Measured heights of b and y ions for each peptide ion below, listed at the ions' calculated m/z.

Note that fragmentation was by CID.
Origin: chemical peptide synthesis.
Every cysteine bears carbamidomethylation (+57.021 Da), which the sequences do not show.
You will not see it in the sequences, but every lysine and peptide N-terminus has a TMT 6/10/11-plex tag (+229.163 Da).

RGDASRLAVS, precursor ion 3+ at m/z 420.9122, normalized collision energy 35
193.64	3	b1(2+)
205.12	4	y2
222.15	2	b2(2+)
273.17	9	y5(2+)
276.16	2	y3
279.66	100	b3(2+)
315.18	6	b4(2+)
316.69	3	y6(2+)
352.21	3	y7(2+)
358.70	11	b5(2+)
386.27	87	b1
389.24	77	y4
436.75	5	b6(2+)
438.23	5	y9(2+)
443.29	5	b2
493.29	16	b7(2+)
528.81	23	b8(2+)
545.34	5	y5
558.32	5	b3
578.34	25	b9(2+)
629.36	1	b4
632.37	5	y6
703.41	42	y7

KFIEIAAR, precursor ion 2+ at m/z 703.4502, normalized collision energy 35
246.16	2	y2
317.19	4	y3
410.24	5	y7(2+)
430.28	68	y4
488.82	68	b4(2+)
545.36	54	b5(2+)
559.32	14	y5
580.88	100	b6(2+)
587.43	32	b1
616.39	74	b7(2+)
672.40	85	y6
734.50	12	b2
819.47	38	y7
847.58	16	b3
976.62	85	b4
1089.71	14	b5
1160.74	23	b6
1231.78	45	b7

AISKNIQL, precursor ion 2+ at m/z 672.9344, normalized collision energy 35
301.21	8	b1
414.29	6	b2
429.79	4	b4(2+)
486.82	21	b5(2+)
487.29	10	y4
501.32	3	b3
543.36	43	b6(2+)
607.39	100	b7(2+)
844.55	3	y5
858.58	2	b4
931.58	15	y6
972.62	3	b5
1044.66	10	y7
1085.71	3	b6

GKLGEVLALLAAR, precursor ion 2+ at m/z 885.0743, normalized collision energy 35
317.19	2	y3
413.78	2	y8(2+)
430.28	3	y4
521.84	9	b6(2+)
543.36	4	y5
578.38	29	b7(2+)
614.40	100	y6
644.45	15	b2
670.44	89	b9(2+)
727.48	58	y7
741.98	10	y12(2+)
757.53	11	b3
762.50	31	b11(2+)
798.02	18	b12(2+)
814.56	7	b4
826.55	23	y8
943.60	20	b5
955.59	4	y9
1012.61	25	y10
1042.67	9	b6
1125.70	18	y11
1155.75	9	b7
1226.79	13	b8
1339.87	9	b9
1452.96	6	b10
1523.99	6	b11
1595.03	9	b12

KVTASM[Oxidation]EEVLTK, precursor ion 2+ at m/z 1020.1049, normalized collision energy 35
376.28	75	y1
477.32	75	y2
587.43	50	b1
590.41	25	y3
626.84	25	y9(2+)
686.50	75	b2
689.48	50	y4
818.52	50	y5
858.58	75	b4
945.61	100	b5
947.56	75	y6
1181.63	50	y8
1252.67	25	y9
1353.71	50	y10
1449.80	50	b9
1452.78	50	y11
1562.89	50	b10
1663.93	50	b11

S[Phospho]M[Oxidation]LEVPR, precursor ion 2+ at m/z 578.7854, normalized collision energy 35
175.12	14	y1
272.17	68	y2
371.24	100	y3
397.17	20	b1
500.28	25	y4
544.20	11	b2
613.37	8	y5
657.29	16	b3
760.40	19	y6
786.33	78	b4
885.40	76	b5
982.45	6	b6

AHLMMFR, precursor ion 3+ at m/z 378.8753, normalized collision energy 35
175.12	3	y1
219.64	19	b2(2+)
276.18	41	b3(2+)
292.64	4	y4(2+)
301.21	8	b1
322.19	10	y2
341.70	16	b4(2+)
349.18	18	y5(2+)
407.22	5	b5(2+)
438.27	100	b2
453.23	76	y3
551.35	19	b3
584.27	66	y4
682.39	1	b4
697.35	8	y5

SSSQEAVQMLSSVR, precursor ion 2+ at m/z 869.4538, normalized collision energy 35
274.19	2	y2
317.20	17	b1
361.22	6	y3
404.23	16	b2
448.25	19	y4
460.26	32	y8(2+)
491.27	16	b3
560.29	2	y10(2+)
561.34	21	y5
619.32	32	b4
624.32	2	y11(2+)
692.38	34	y6
748.37	95	b5
819.40	100	b6
820.43	78	y7
918.47	75	b7
919.50	56	y8
990.54	89	y9
1046.53	57	b8
1119.58	39	y10
1177.57	41	b9
1247.64	24	y11
1290.66	36	b10
1334.67	27	y12
1377.69	14	b11
1421.71	44	y13
1464.72	5	b12
1563.79	17	b13

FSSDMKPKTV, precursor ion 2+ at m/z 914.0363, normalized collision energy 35
377.24	7	b1
464.27	7	b2
515.85	5	y5(2+)
551.30	4	b3
576.39	3	y3
577.82	4	b6(2+)
581.38	90	y6(2+)
626.34	2	b7(2+)
638.89	2	y7(2+)
666.33	100	b4
673.44	88	y4
682.40	4	y8(2+)
725.92	16	y9(2+)
797.37	28	b5
804.97	40	b8(2+)
855.50	30	b9(2+)
1030.70	10	y5
1154.63	61	b6
1161.74	76	y6
1276.77	8	y7
1363.80	10	y8
1450.83	16	y9

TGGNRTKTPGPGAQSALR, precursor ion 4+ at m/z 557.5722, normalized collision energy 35
175.12	7	y1
331.22	2	b1
358.21	6	b5(2+)
359.24	4	y3
391.91	2	b7(3+)
400.22	11	y8(2+)
425.59	7	b8(3+)
428.74	2	y9(2+)
445.26	4	b3
446.27	15	y4
471.28	2	y12(3+)
477.26	30	y10(2+)
509.30	9	b11(3+)
527.79	9	y11(2+)
528.31	13	b12(3+)
574.33	9	y5
595.01	44	y15(3+)
614.02	4	y16(3+)
623.68	67	b15(3+)
633.02	20	y17(3+)
637.88	13	b8(2+)
645.37	6	y6
647.36	98	b16(3+)
685.06	100	b17(3+)
686.41	4	b9(2+)
702.39	15	y7
706.41	20	y12(2+)
714.92	7	b10(2+)
715.40	6	b5
756.94	15	y13(2+)
791.96	6	b12(2+)
799.44	11	y8
827.48	6	b13(2+)
856.46	7	y9
891.50	4	b14(2+)
935.02	2	b15(2+)
949.03	6	y17(2+)
953.52	13	y10
970.54	7	b16(2+)

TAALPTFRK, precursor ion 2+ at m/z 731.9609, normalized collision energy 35
331.22	17	b1
376.28	30	y1
402.26	26	b2
439.28	4	y5(2+)
473.29	76	b3
495.82	3	y6(2+)
531.34	4	y7(2+)
532.38	3	y2
544.33	9	b8(2+)
566.86	4	y8(2+)
586.38	65	b4
679.45	5	y3
683.43	2	b5
780.49	3	y4
784.48	4	b6
877.55	100	y5
931.55	3	b7
990.63	27	y6
1061.67	25	y7
1087.65	19	b8
1132.70	27	y8

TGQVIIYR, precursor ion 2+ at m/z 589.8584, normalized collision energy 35
175.12	17	y1
331.22	14	b1
332.21	2	y5(2+)
338.18	11	y2
388.24	7	b2
451.27	10	y3
516.30	30	b3
564.35	12	y4
615.37	60	b4
663.42	10	y5
728.45	100	b5
791.48	7	y6
841.53	87	b6
848.50	38	y7
1004.60	42	b7